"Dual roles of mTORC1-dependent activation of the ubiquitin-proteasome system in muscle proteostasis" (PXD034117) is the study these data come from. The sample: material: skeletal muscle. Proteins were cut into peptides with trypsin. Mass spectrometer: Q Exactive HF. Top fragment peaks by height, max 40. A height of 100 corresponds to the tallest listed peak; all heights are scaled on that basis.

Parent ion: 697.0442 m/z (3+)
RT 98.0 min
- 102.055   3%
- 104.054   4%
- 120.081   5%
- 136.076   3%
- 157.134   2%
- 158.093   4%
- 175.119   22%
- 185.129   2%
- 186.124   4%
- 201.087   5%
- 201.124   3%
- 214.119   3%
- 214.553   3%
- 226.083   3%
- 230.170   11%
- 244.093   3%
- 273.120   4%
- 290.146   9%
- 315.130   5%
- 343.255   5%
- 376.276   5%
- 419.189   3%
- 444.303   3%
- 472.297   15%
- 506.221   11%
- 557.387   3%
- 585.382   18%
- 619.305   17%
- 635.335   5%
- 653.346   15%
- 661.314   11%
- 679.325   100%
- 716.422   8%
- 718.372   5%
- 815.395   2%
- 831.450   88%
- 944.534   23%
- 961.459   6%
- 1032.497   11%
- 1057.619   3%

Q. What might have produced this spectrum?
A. [TMT6plex]-LELMDIIAENVLSEDR, probability 99%

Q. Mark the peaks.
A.
y1+	175.119
y2+	290.146
y3+	419.189
y4+	506.221
y5+	619.305
y6+	718.372
y8+	961.459
y9+	1032.497
b1+	343.255
b2+	472.297
b3+	585.382
b4+	716.422
b5+	831.450
b6+	944.534
b7+	1057.619
y1-NH3+	158.093
y2-NH3+	273.120
y7-NH3+	815.395
a2+	444.303
a3+	557.387
int IA-CO	157.134
int IA	185.129
int NV-CO	186.124
int AE	201.087
int LS	201.124
int NV	214.119
int EN-H2O	226.083
int EN	244.093
int AEN	315.130
imm(E)	102.055
imm(M)	104.054
cleaved tag	230.170

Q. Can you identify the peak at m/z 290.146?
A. The ion y2+ accounts for m/z 290.146: the last 2 residues (DR), charge 1+.